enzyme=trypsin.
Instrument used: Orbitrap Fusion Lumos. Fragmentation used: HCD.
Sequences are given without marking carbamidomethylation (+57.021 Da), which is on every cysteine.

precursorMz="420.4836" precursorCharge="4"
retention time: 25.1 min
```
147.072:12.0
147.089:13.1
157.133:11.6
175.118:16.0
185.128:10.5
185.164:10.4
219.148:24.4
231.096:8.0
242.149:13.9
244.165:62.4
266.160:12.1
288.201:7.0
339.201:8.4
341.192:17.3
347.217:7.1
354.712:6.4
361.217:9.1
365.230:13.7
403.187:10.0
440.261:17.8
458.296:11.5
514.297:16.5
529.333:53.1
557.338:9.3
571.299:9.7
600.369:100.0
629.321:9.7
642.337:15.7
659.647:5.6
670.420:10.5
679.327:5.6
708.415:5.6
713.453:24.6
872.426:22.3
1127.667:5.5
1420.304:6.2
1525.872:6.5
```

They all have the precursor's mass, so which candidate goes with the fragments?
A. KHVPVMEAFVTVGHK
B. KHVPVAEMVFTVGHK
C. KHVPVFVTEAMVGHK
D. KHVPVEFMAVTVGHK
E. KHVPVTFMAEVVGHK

C, that is, KHVPVFVTEAMVGHK.

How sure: 99%
Interpreted peaks:
ion	m/z
y3	341.192
y4	440.261
y5	571.299
y6	642.337
y8	872.426
b2	266.160
b3	365.230
b6	708.415
b6²⁺	354.712
b3-H2O	347.217
Likely interfering peptide: GAIAATLPK/2 at m/z 421.26, with b3 242.149, y2 244.165, y4 458.296, y5 529.333, y6 600.369, y7 713.453